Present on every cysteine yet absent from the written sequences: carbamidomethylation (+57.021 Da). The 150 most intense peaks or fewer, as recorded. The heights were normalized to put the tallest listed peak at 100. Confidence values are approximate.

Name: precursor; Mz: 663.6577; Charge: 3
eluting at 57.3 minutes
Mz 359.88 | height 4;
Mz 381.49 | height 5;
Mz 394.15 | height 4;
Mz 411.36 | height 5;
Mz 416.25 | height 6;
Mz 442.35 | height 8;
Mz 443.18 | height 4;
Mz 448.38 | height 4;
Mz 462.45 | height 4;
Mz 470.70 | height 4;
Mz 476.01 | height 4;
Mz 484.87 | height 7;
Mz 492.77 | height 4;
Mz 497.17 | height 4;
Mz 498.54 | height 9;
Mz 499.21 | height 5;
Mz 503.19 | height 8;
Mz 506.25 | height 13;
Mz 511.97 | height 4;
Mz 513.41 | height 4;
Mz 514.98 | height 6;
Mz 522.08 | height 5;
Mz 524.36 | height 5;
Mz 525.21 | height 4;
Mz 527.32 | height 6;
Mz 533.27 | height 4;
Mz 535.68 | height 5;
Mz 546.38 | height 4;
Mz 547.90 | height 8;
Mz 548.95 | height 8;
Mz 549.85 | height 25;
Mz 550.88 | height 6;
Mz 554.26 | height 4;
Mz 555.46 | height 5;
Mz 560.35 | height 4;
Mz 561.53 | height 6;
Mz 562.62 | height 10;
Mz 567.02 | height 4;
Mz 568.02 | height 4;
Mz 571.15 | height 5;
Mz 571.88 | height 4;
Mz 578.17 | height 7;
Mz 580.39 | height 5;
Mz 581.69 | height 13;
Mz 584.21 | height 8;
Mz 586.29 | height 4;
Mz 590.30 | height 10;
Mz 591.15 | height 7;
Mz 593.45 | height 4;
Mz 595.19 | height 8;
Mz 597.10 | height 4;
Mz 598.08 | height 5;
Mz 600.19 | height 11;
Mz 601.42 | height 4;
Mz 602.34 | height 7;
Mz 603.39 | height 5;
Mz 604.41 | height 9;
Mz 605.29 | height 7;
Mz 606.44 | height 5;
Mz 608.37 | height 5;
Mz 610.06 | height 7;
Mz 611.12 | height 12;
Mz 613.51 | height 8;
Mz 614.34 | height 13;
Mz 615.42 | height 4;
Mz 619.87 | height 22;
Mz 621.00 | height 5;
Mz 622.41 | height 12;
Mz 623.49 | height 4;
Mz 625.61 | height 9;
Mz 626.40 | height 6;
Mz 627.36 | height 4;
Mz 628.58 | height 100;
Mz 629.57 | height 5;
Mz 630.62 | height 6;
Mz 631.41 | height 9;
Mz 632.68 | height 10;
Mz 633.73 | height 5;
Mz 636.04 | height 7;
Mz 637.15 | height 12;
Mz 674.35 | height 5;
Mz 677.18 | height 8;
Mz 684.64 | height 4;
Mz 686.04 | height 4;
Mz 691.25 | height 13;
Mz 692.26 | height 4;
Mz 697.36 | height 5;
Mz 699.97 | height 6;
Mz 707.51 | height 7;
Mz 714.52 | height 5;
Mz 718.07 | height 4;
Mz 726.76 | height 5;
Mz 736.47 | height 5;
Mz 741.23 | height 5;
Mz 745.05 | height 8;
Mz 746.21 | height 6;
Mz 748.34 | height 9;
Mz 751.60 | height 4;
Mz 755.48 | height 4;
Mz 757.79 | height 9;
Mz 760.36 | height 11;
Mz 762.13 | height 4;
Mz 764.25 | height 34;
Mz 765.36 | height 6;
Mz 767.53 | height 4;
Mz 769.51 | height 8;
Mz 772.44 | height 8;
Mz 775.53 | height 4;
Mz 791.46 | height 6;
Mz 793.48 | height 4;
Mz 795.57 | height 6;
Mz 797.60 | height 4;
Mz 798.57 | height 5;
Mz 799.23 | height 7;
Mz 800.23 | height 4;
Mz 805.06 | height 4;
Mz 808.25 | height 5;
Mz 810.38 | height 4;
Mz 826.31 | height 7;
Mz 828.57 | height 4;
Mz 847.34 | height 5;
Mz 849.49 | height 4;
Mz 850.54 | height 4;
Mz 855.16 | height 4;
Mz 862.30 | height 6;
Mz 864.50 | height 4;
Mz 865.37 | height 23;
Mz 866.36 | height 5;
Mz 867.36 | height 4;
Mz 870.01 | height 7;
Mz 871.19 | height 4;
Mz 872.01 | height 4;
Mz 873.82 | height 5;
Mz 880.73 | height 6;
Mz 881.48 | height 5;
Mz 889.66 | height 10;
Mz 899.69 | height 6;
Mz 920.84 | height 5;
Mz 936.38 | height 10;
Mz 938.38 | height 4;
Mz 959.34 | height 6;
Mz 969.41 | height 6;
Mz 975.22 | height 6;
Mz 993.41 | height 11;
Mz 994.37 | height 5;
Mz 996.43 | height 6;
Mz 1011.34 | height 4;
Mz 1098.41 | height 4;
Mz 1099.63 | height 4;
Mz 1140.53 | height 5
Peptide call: LPQQSHSAFGATSSSSGFGK(+8.01) [near certain, 99%]
Modifications: a heavy SILAC label on K20; Molecular formula: C79[13C]6H129N23[15N]2O30; Calculated mass: 1987.9479 Da; Mass error: +1.7 ppm; Intensity explained: 17%; Cleavages seen: 10 of 19; Protein: ATP-dependent RNA helicase DDX42 (DDX42, Q86XP3); Protein positions: 31-50; Order not fixed by the main ion series: L1-S5, S7-A8, S16-K20
Peaks accounted for:
  503.19 y5
  554.26 b5
  590.30 y6
  604.41 b12-H2O^2+
  677.18 y7
  691.25 b6
  692.26 b6 isotope
  760.36 b7-H2O
  764.25 y8
  765.36 y8 isotope
  865.37 y9
  866.36 y9 isotope
  889.66 b18^2+ or y18^2+
  936.38 y10
  993.41 y11
  994.37 y11 isotope
  996.43 b9
  1140.53 y12

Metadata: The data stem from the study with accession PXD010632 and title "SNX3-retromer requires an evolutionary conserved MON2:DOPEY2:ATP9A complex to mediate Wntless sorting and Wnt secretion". Sampled organism(s): Homo sapiens. Sample details: strain: RPE-1; material: cell lysate; extract: GFP nanotrap immunoprecipitation; silac channels: GFP (light), GFP-SNX3 (medium), GFP-SNX12 (heavy). The proteins had been digested by trypsin. Which instrument and fragmentation? LTQ Orbitrap Velos and CID. The fragment scans are low resolution (about ±0.5 m/z).